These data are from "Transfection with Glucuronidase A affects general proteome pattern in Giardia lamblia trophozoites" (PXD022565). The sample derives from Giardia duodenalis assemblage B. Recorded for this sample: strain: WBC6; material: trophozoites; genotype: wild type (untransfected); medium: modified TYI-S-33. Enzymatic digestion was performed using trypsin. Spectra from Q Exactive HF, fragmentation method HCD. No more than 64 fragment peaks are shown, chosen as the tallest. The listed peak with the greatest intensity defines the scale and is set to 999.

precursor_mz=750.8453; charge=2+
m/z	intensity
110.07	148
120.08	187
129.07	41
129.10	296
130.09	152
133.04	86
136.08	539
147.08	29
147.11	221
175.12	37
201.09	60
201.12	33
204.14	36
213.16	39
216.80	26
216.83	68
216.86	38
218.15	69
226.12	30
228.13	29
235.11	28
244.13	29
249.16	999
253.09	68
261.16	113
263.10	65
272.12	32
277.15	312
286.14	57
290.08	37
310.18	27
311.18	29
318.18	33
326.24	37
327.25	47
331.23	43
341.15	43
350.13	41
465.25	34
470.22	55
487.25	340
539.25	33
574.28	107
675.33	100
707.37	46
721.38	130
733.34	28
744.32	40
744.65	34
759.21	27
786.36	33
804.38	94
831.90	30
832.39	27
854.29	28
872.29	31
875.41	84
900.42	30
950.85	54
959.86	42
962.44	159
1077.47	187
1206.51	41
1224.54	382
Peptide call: YIFDSAETSPENK
Assignment confidence: firm
Mods: none | Theoretical neutral mass: 1499.6780 Da | Share of listed intensity explained: 74% | Bonds covered: 10 of 12 | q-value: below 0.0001 | Source protein: Ankyrin repeat protein (QR46_2989, A0A132NTN3) | Location: 202-214 | Organism: Giardia duodenalis | Observed mass: 1499.676 Da | Residues the ladder does not order: Y1-I2, P10-E11
Identified fragments:
- 120.08: imm(F)
- 129.10: y1-H2O
- 130.09: y1-NH3
- 136.08: imm(Y)
- 147.11: y1
- 201.09: internal AE
- 235.11: internal FD-CO
- 244.13: y2-NH3
- 249.16: a2
- 261.16: y2
- 263.10: internal FD
- 277.15: b2
- 286.14: internal TSP
- 341.15: internal PEN
- 350.13: internal FDS
- 470.22: y4-NH3
- 487.25: y4
- 539.25: b4
- 574.28: y5
- 675.33: y6
- 786.36: y7-H2O
- 804.38: y7
- 875.41: y8
- 962.44: y9
- 1077.47: y10
- 1206.51: y11-H2O
- 1224.54: y11